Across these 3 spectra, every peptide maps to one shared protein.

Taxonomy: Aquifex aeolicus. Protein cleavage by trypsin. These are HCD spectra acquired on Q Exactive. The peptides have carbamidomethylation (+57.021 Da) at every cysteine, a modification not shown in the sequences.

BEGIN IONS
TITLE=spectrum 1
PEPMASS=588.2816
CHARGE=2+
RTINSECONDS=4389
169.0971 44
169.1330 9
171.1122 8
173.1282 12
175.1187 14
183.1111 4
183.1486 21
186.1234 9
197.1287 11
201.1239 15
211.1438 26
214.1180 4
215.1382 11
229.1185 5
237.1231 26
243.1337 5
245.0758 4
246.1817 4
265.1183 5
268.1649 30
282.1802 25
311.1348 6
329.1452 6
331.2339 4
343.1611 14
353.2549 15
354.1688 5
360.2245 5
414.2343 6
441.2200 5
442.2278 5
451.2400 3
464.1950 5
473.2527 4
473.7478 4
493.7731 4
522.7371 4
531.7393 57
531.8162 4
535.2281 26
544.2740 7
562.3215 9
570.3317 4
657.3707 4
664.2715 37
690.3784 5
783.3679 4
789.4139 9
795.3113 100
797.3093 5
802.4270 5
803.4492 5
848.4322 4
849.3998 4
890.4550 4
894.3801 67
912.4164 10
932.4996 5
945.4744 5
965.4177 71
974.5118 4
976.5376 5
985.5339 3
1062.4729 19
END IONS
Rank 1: LPAVMEACER [99%]
Assignments:
ion	m/z
y6	795.3113
y8	965.4177
y7	894.3801
y9^2	531.7393
int(PA)	169.0971
y5	664.2715
int(PAV)	268.1649
b2	211.1438
y4	535.2281
b3	282.1802
a2	183.1486
y9	1062.4729
y1	175.1187
int(AV)	171.1122
y3	464.1950
y9-H2O^2	522.7371

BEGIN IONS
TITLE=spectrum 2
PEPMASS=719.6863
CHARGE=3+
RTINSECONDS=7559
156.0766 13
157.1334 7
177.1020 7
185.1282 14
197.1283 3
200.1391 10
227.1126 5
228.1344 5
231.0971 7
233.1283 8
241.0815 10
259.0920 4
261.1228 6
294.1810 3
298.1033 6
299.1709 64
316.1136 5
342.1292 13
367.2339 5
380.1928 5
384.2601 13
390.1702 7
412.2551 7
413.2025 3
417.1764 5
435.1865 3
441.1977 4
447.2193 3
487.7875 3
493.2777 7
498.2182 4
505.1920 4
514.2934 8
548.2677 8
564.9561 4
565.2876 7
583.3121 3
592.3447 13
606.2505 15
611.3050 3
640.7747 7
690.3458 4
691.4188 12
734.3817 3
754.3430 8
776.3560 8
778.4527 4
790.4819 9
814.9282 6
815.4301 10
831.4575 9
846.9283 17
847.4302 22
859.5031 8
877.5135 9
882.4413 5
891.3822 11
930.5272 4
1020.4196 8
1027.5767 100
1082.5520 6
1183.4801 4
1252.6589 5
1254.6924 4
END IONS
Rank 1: LEHLVVVSPYEDGLSEYAH [99%]
Assignments:
ion	m/z
y5	606.2505
b5	592.3447
y1	156.0766
b6	691.4188
y8	891.3822
b7	790.4819
b8	877.5135
b8-H2O	859.5031
y9	1020.4196
y7	776.3560
b4	493.2777
y11^2	640.7747
y2	227.1126
b3	380.1928
int(PYED)	505.1920
y10	1183.4801
b9^2	487.7875

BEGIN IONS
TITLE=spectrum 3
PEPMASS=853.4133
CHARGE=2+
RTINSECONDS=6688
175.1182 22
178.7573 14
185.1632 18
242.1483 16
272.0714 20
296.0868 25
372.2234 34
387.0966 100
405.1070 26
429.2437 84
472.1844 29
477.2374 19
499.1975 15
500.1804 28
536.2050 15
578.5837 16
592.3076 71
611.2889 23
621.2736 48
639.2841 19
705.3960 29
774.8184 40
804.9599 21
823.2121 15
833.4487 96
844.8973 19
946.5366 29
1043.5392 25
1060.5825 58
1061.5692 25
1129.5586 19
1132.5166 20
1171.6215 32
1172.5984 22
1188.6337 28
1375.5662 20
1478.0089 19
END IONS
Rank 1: ECDLQNLGAIYGPQK [99%]
Assignments:
ion	m/z
b3-H2O	387.0966
y8	833.4487
y4	429.2437
y5	592.3076
y10	1060.5825
y3	372.2234
y9	946.5366
y6	705.3960
b4-H2O	500.1804
y11	1188.6337
b3	405.1070
b2-H2O	272.0714
parent-NH3^2	844.8973
int(LQ)	242.1483

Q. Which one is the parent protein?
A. NADH dehydrogenase I chain G (nuoG, O66748).

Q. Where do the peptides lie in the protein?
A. ECDLQNLGAIYGPQK (111-125), LPAVMEACER (477-486), LEHLVVVSPYEDGLSEYAH (515-533).

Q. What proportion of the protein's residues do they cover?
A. That is 44 of 632 residues, so 7%.